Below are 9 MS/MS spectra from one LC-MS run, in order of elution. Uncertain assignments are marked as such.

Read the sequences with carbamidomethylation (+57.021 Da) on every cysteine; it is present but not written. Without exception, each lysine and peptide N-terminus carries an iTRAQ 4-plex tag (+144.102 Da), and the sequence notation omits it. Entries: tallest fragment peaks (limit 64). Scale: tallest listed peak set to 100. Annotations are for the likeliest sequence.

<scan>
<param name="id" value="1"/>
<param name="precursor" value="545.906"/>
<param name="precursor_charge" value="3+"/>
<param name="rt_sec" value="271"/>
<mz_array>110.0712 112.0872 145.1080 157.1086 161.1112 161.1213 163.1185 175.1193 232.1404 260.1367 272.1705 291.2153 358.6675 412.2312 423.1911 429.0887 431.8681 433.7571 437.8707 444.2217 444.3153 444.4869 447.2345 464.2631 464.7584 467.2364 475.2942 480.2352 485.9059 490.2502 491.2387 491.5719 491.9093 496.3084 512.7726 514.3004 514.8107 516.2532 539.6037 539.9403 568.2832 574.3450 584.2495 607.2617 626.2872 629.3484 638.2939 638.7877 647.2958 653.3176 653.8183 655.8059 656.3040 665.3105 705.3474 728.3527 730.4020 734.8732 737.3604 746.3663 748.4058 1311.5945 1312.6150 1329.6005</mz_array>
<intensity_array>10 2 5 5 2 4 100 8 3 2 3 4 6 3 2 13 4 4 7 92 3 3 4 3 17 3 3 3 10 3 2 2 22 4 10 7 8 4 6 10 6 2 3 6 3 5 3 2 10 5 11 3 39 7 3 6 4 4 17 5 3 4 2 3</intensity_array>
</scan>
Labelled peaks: nothing assigned
Possible identities: not identified

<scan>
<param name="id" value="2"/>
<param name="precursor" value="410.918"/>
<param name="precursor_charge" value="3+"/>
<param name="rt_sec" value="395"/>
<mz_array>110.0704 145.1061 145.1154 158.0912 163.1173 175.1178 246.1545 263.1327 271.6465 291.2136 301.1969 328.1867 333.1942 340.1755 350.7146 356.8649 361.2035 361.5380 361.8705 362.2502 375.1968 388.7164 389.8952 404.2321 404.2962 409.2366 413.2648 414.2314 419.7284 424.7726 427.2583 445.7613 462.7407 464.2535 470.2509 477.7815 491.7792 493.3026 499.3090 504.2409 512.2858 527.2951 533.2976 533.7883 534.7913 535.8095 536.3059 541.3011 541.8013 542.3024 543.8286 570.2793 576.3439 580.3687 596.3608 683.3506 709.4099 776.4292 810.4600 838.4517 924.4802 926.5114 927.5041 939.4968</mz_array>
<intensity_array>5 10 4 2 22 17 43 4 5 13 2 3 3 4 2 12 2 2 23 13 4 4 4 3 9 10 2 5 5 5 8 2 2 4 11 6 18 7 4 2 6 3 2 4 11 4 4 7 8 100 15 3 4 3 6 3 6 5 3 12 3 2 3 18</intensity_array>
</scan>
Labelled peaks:
110.0704,imm H
246.1545,b1
291.2136,y1
404.2962,y2
414.2314,b5(2+)
424.7726,y5(2+)
493.3026,y6(2+)
576.3439,y4
Possible identities: {"THKGDIK": 0.70, "another sequence or form": 0.30}

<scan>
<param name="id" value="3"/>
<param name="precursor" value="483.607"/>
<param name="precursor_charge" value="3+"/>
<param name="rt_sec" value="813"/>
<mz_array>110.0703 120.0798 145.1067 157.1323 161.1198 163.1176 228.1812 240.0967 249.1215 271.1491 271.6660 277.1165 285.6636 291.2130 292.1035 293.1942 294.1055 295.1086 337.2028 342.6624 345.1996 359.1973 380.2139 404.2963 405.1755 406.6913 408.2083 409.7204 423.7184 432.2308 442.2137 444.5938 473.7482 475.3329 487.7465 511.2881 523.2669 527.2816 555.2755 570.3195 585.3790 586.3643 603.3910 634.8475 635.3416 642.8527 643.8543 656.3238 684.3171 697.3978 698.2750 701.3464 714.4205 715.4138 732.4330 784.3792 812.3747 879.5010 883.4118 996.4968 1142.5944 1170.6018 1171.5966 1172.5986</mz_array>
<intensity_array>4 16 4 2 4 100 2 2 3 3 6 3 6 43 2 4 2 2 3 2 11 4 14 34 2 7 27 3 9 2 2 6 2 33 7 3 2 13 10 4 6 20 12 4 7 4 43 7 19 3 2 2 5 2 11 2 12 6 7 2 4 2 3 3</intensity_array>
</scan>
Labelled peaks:
145.1067,cleaved tag
291.2130,y1
404.2963,y2
423.7184,b6(2+)
475.3329,y3
487.7465,b7(2+)
523.2669,b8(2+)
585.3790,y4-18
586.3643,y4-17
603.3910,y4
Possible identities: {"GERLDMQALK": 0.50, "another sequence or form": 0.50}

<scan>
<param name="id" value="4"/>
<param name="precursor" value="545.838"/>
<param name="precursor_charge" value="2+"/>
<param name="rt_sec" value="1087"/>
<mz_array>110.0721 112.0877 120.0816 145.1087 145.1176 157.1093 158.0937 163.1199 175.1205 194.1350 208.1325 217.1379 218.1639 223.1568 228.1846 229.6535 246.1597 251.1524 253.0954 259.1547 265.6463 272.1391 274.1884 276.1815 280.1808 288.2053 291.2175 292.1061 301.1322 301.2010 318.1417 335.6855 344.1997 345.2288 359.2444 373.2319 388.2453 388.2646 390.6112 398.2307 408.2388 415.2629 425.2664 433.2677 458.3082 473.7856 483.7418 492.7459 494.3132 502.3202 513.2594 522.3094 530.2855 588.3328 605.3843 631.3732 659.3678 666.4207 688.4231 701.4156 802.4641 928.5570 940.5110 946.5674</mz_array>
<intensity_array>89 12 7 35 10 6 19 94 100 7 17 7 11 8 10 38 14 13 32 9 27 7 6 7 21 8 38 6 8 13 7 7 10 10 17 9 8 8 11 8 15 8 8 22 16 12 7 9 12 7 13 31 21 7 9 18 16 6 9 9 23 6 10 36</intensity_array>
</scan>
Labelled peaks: nothing assigned
Possible identities: unassigned

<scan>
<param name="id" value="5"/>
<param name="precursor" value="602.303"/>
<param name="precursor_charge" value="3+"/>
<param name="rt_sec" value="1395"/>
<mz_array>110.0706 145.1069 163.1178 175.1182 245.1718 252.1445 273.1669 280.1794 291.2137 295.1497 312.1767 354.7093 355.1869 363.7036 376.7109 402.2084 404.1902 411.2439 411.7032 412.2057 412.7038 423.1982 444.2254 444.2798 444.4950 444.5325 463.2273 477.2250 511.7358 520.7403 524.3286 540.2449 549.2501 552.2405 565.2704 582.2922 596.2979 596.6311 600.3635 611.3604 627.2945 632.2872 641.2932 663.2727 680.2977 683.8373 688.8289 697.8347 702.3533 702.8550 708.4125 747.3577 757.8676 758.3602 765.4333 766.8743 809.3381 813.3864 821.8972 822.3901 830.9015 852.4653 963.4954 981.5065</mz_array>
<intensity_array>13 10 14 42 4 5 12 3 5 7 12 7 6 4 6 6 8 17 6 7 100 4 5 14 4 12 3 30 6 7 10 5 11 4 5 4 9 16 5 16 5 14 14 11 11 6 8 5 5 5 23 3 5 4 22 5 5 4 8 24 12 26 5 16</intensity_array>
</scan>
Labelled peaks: nothing assigned
Possible identities: unknown

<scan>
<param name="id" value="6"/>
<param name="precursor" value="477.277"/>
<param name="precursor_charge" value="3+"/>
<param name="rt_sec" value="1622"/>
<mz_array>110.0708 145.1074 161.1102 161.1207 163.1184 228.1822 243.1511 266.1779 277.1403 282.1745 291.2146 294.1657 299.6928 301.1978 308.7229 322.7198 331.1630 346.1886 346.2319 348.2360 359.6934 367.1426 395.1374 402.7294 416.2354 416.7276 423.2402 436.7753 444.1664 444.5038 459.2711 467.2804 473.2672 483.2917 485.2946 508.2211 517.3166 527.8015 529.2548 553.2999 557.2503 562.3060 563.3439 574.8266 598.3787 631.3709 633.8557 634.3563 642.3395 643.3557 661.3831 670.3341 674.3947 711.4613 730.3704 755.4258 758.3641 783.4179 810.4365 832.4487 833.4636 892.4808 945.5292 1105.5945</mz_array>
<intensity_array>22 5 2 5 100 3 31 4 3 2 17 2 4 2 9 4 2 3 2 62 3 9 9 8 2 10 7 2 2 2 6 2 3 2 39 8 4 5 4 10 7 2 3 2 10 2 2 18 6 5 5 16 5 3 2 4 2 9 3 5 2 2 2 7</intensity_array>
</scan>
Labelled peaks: nothing assigned
Possible identities: none found

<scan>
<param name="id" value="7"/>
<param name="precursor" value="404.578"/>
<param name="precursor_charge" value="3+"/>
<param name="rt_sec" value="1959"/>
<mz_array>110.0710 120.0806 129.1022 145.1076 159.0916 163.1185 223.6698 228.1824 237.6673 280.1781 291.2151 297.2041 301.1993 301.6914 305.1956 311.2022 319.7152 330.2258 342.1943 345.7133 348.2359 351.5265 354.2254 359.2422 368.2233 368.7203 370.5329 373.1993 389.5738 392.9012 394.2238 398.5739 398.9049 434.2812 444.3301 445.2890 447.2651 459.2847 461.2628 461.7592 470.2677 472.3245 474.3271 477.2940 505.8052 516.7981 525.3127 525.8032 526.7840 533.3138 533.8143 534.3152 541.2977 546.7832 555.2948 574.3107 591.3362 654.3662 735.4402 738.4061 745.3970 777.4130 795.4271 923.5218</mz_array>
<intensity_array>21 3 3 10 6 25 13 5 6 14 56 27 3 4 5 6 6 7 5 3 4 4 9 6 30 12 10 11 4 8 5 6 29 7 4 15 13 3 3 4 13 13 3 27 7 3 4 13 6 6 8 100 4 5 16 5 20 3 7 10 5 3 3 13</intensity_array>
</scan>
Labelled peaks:
120.0806,imm F
145.1076,cleaved tag
159.0916,imm W
237.6673,b2(2+)
291.2151,y1
368.2233,b5(2+)
398.5739,prec-18(3+)
398.9049,prec-17(3+)
459.2847,y2-18
461.2628,b6(2+)
474.3271,b2
477.2940,y2
505.8052,y6(2+)
534.3152,int(KGGF)
735.4402,b5
738.4061,y5
Possible identities: {"GKGGFWK": 0.40, "another sequence or form": 0.60}

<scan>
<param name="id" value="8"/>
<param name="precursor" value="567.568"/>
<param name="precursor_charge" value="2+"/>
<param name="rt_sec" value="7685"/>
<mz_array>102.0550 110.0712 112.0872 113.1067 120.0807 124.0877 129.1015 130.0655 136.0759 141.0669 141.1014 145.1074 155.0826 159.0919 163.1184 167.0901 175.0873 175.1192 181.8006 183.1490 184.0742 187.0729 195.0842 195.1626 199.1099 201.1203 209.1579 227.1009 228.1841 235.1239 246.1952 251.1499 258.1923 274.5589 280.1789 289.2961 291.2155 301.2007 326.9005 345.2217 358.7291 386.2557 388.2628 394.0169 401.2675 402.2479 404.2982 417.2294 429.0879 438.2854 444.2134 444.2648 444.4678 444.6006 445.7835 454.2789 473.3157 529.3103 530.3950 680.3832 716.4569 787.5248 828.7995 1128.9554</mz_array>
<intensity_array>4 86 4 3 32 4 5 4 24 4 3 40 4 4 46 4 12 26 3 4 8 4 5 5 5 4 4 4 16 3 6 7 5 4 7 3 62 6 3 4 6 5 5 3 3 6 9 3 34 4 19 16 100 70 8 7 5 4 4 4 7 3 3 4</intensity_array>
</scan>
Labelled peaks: nothing assigned
Possible identities: unknown

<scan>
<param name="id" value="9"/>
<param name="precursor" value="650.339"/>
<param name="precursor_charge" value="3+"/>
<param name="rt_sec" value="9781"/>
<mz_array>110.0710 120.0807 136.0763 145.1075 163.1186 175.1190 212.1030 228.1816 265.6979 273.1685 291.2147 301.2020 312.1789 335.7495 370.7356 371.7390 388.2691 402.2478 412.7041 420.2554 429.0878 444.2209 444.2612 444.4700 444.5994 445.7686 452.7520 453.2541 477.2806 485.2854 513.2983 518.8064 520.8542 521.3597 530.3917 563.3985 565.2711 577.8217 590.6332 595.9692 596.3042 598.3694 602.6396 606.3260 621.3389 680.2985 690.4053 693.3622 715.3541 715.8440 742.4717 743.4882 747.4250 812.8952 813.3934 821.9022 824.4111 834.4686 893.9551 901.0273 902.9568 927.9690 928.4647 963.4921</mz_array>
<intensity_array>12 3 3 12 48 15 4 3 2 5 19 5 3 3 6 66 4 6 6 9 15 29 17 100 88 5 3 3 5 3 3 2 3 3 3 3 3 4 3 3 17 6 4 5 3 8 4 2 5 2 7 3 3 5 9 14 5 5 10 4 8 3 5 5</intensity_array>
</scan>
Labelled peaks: nothing assigned
Possible identities: no peptide assigned

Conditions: Species: Homo sapiens. Recorded for this sample: strain: HCT116; material: cells; health: colorectal cancer; itraq mix: metastatic clone (116, 117) vs non-metastatic parent clone (114, 115). Digestion was done with trypsin. The mass spectrometer was LTQ Orbitrap Velos.